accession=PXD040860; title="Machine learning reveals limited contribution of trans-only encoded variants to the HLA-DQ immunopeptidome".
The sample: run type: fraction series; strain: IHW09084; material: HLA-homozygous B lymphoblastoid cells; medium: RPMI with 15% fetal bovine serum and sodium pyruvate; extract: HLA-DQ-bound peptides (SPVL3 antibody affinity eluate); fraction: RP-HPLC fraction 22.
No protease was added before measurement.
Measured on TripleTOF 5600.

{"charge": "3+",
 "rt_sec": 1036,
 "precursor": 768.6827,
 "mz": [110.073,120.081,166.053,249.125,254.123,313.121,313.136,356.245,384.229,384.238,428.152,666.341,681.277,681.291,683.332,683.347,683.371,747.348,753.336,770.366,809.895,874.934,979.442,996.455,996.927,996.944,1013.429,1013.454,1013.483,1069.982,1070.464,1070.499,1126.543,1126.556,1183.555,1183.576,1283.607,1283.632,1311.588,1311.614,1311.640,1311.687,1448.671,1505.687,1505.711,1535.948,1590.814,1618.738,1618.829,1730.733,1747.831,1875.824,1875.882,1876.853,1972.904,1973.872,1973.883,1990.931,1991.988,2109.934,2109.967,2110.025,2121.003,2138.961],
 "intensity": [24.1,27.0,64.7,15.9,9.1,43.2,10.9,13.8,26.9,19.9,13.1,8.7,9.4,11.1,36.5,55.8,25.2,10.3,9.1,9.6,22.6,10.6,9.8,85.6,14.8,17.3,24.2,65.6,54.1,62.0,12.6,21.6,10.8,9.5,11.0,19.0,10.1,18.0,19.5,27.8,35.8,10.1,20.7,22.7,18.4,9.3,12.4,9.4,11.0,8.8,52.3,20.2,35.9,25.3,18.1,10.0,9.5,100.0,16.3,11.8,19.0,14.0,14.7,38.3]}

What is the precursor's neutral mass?
It comes to 2303.026 Da, via (m/z − 1.00728) × 3.

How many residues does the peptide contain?
Number of residues: 20.

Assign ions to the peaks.
166.053 = y1; 313.121 = y2; 428.152 = y3; 384.238 = b3; 683.347 = b6; 770.366 = b7; 1013.454 = b9; 1126.543 = b10; 1183.576 = b11; 1311.640 = b12; 1448.671 = b13; 1505.711 = b14; 809.895 = b15(2+); 1747.831 = b16; 1876.853 = b17; 996.455 = b18(2+); 2138.961 = b19; 1069.982 = b19(2+); 249.125 = y2-CH4SO; 254.123 = b2-NH3; 1973.883 = b18-H2O; 2121.003 = b19-H2O; 356.245 = a3; 1283.632 = a12; 747.348 = precursor-CH4SO(3+); 110.073 = Imm-H; 120.081 = Imm-F

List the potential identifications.
RNLPSDSQDLGQHGLEEDFM[+15.9949] (very high)

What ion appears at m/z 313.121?
The peak at m/z 313.121 belongs to y2, i.e. the last 2 residues (FM), charge 1+.